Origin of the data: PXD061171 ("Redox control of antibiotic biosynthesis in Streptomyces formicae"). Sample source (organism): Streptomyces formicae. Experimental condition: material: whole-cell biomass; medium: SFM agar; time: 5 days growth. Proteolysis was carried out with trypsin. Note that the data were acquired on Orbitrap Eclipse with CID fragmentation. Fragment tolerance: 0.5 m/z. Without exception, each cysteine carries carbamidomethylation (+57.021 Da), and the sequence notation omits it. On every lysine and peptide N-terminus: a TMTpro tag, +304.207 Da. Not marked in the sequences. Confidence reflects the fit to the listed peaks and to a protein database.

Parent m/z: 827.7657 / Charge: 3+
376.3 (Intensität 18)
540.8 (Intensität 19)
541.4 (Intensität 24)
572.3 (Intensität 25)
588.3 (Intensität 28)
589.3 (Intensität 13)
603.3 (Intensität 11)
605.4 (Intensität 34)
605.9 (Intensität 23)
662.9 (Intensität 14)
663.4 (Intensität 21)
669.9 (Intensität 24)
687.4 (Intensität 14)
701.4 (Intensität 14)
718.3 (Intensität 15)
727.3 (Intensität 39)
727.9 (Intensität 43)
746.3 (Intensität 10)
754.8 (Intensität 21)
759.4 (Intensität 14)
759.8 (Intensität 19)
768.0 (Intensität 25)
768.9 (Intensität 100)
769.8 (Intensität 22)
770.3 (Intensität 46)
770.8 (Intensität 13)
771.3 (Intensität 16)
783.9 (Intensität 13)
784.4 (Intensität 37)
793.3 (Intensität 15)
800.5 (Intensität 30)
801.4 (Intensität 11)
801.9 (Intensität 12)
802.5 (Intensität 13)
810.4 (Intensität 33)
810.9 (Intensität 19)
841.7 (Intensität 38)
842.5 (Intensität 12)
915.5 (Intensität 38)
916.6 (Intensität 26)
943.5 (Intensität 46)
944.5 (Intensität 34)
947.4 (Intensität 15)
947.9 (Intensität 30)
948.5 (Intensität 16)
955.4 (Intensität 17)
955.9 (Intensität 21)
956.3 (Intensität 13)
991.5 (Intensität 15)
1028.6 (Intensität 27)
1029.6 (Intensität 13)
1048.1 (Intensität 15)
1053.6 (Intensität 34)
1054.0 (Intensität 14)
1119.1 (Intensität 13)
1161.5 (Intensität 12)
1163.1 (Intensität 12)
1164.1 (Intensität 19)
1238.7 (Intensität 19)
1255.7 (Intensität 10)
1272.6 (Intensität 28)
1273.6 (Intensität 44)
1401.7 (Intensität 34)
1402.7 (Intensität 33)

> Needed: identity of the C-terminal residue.
Arginine (R).

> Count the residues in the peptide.
Number of residues: 20.

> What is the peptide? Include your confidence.
APDLEIHEDELDLDAIAAAR (confident)

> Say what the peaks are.
572.3  y6
687.4  y7 +D
800.5  y8 +L
915.5  y9 +D
1028.6  y10 +L
1272.6  y12 +DE
1401.7  y13 +E
770.3  y14²⁺ +H
947.9  y17²⁺ +LEI
1053.6  y19²⁺ +PD
376.3  b1 +A
588.3  b3 +PD
943.5  b6 +LEI
540.8  b7²⁺ +H
605.4  b8²⁺ +E
662.9  b9²⁺ +D
727.9  b10²⁺ +E
784.4  b11²⁺ +L
841.7  b12²⁺ +D
955.9  b14²⁺ +LD
991.5  b15²⁺ +A
802.5  a5
701.4  b4 or y13²⁺
589.3  b3 isotope
801.4  y8 isotope
916.6  y9 isotope
944.5  b6 isotope
1029.6  y10 isotope
1402.7  y13 isotope

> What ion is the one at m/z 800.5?
At m/z 800.5: y8, corresponding to the last 8 residues (LDAIAAAR), charge 1+.